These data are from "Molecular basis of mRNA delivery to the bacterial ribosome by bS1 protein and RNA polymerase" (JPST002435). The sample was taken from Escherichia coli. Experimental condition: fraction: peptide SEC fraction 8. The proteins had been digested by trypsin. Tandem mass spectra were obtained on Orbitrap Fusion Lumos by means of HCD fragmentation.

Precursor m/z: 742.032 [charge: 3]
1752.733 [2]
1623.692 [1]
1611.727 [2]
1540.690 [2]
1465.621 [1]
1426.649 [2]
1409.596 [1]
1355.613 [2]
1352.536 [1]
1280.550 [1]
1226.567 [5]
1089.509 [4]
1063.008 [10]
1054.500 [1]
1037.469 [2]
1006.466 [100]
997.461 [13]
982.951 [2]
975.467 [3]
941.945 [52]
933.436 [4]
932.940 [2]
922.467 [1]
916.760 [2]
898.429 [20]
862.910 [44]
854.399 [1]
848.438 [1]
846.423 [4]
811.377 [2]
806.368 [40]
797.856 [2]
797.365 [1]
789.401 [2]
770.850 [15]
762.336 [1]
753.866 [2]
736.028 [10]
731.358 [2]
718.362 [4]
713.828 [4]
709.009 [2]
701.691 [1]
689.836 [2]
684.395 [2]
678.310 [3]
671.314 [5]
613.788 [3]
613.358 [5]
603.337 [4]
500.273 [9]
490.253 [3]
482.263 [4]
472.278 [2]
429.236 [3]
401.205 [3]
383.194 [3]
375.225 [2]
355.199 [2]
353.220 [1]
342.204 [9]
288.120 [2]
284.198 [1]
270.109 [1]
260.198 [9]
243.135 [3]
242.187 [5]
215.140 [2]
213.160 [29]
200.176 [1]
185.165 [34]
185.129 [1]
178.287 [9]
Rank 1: no reliable match